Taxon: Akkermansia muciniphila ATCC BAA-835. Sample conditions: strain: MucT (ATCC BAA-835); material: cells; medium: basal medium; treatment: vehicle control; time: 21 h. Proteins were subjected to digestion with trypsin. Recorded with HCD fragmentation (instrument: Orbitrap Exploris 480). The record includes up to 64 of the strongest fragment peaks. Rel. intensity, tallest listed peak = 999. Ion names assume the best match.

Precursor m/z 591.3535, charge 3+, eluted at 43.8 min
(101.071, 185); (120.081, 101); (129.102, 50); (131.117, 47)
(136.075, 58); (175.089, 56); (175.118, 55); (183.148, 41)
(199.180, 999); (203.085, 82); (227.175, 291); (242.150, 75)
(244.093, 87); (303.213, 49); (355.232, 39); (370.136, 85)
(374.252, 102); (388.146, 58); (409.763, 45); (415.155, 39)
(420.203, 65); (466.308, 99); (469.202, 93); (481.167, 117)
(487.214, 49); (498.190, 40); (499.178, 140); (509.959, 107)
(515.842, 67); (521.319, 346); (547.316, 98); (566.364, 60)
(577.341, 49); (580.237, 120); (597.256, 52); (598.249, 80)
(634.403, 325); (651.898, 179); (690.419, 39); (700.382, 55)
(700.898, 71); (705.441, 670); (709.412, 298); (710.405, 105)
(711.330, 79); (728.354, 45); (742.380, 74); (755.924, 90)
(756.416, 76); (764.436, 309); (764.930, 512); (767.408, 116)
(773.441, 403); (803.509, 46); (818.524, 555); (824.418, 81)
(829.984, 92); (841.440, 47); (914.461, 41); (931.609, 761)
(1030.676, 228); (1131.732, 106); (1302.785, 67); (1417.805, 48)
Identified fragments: 303.213 [y2 +RK] | 374.252 [y3 +A] | 521.319 [y4 +F] | 634.403 [y5 +L] | 705.441 [y6 +A] | 818.524 [y7 +L] | 409.763 [y7 2+] | 931.609 [y8 +L] | 466.308 [y8 2+] | 1030.676 [y9 +V] | 515.842 [y9 2+] | 1131.732 [y10 +T] | 566.364 [y10 2+] | 1302.785 [y12 +GN] | 651.898 [y12 2+] | 1417.805 [y13 +D] | 709.412 [y13 2+] | 773.441 [y14 2+ +Q] | 829.984 [y15 2+ +L] | 227.175 [b2 +LL] | 355.232 [b3 +Q] | 841.440 [b8] | 129.102 [y1-H2O] | 700.898 [y13-NH3 2+] | 764.436 [y14-H2O 2+] | 764.930 [y14-NH3 2+] | 824.418 [b8-NH3] | 199.180 [a2] | 242.150 [int(LQ)] | 244.093 [int(QD)] | 388.146 [int(DGNT)] | 415.155 [int(QDGN)] | 101.071 [imm. Q] | 120.081 [imm. F]
Possible identities:
1. LLQDGNTVLLALFARK, 0.99
Precursor error: +1.7 ppm
Bond coverage: 13 of 15
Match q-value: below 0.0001
Residues whose order the peaks leave open: G5-N6, R15-K16